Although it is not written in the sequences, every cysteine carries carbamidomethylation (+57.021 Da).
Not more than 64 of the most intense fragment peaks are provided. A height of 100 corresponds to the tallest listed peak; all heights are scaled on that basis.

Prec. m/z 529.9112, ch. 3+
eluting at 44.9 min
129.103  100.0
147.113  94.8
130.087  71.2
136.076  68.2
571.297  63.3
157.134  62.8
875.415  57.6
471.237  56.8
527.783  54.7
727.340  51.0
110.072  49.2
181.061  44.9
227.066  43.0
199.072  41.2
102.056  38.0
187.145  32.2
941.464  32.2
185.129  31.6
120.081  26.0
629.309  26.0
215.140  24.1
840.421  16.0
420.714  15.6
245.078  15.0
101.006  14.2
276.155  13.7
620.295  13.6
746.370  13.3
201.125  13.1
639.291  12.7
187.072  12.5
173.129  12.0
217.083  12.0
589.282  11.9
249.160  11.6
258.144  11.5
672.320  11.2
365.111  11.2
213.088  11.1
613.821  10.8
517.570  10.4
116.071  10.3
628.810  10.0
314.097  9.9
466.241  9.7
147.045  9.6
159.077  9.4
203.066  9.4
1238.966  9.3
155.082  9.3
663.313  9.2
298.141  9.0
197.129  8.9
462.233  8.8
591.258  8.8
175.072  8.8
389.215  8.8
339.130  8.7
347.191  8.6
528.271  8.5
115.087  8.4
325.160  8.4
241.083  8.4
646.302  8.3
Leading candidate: EDSN[+0.9840]SLTLNHEAEK, probability 99%
Chemical formula: C64H102N18O29
Protein match: Rab9 effector protein with kelch motifs (RABEPK, Q7Z6M1)
Position in protein: 312-325
Species: Homo sapiens
Precursor neutral mass: 1586.712 Da
Order not shown by the fragments: E1-D2, N9-E11
Fragment matches: 129.103 [y1-H2O]; 147.113 [y1]; 130.087 [y1-NH3]; 571.297 [y10++]; 471.237 [y8++]; 527.783 [y9++]; 727.340 [y6]; 110.072 [H immonium]; 227.066 [b2-H2O]; 102.056 [a1]; 187.145 [int(LT-CO)]; 941.464 [y8]; 215.140 [int(LT)]; 840.421 [y7]; 420.714 [y7++]; 245.078 [b2]; 276.155 [y2]; 620.295 [y11-NH3++]; 201.125 [int(SL)]; 173.129 [int(SL-CO)]; 217.083 [a2]; 258.144 [y2-H2O]; 672.320 [y12++]; 628.810 [y11++]; 314.097 [b3-H2O]; 466.241 [int(TLNH)]; 203.066 [int(DS)]; 663.313 [y12-H2O++]; 298.141 [y5-H2O++]; 197.129 [int(LT-H2O)]; 462.233 [y8-H2O++]; 175.072 [int(DS-CO)]; 347.191 [y3]

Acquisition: Material from Homo sapiens was analysed. Experimental condition: method: Q Exactive, LC-MS/MS. Cleavage enzyme: trypsin. Fragmented using HCD.